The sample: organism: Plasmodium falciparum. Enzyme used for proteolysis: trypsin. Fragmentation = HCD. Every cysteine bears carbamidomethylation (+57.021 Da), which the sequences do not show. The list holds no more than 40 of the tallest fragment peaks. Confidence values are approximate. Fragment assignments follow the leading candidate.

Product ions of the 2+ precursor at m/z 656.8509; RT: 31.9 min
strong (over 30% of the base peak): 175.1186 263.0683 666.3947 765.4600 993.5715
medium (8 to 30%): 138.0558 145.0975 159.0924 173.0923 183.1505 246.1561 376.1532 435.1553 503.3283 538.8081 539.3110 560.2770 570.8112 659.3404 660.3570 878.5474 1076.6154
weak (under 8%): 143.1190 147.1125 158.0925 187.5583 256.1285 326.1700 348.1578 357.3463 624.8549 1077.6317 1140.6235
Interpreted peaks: y1+ +R at 175.12; y4+ +SLK at 503.33; y5+ +Y at 666.39; y6+ +V at 765.46; y7+ +I at 878.55; y8+ +D at 993.57; y9+ +M[+15.9949] at 1140.62; y9++ at 570.81; b2+ +TA at 173.09; b4+ +M[+15.9949]D at 435.16; y1-NH3+ at 158.09; y9-CH4SO+ at 1076.62; y9-CH4SO++ at 538.81; b3-CH4SO+ at 256.13; a2+ at 145.10; precursor-CH4SO++ at 624.85; internal M[+15.9949]D at 263.07; internal M[+15.9949]DI at 376.15; y9-CH4SO++ 13C at 539.31
Proposed sequence: TAM[+15.9949]DIVYSLKR (prob. 0.99)
Chemical formula: C57H97N15O18S; Monoisotopic mass: 1311.6857 Da; Backbone bonds with an ion: 7 of 10; Specificity: one end was not made by the enzyme; Order taken from the database: T1-A2, S8-K10